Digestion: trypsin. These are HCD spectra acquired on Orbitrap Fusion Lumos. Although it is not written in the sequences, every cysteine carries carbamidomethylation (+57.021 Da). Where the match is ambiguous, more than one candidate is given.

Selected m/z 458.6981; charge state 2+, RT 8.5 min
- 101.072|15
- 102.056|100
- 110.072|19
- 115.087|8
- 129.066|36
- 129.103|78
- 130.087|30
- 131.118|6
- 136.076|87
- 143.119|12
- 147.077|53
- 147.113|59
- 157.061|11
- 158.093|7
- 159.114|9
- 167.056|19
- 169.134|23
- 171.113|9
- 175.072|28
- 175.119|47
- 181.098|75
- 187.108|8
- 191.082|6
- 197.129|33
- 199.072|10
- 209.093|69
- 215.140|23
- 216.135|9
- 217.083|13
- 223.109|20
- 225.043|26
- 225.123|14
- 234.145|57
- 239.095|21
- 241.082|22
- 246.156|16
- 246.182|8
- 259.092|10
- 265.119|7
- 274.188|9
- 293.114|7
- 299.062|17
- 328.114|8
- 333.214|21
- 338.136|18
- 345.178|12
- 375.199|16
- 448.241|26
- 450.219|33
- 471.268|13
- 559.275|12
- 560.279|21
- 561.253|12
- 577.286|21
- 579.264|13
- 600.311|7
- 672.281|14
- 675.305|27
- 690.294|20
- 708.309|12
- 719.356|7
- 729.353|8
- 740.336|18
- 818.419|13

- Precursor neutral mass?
  915.382 Da. Working: subtract the proton mass 1.00728 from the m/z, then multiply by 2.

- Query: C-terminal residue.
  The residue is lysine (K).

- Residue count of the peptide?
  Its length is 8 residues.

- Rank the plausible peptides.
  [Gln->pyro-Glu]-QPEESESK
Match confidence: 99%
Alternatives: none

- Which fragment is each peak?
  y1 at 147.113, y2 at 234.145, y4 at 450.219, y5 at 579.264, y6 at 708.309, b2 at 209.093, b3 at 338.136, y1-H2O at 129.103, y1-NH3 at 130.087, y2-H2O at 216.135, y3-H2O at 345.178, y5-H2O at 561.253, y6-H2O at 690.294, b2-H2O at 191.082, a2 at 181.098, imm(Q) at 101.072, imm(E) at 102.056

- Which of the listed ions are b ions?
  b2 and b3.

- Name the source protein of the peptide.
  Protein SON (SON, P18583), residues 132 to 139.

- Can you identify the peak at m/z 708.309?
  The ion y6 accounts for m/z 708.309: the last 6 residues (EESESK), charge 1+.

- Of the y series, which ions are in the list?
  y1, y2, y4, y5 and y6.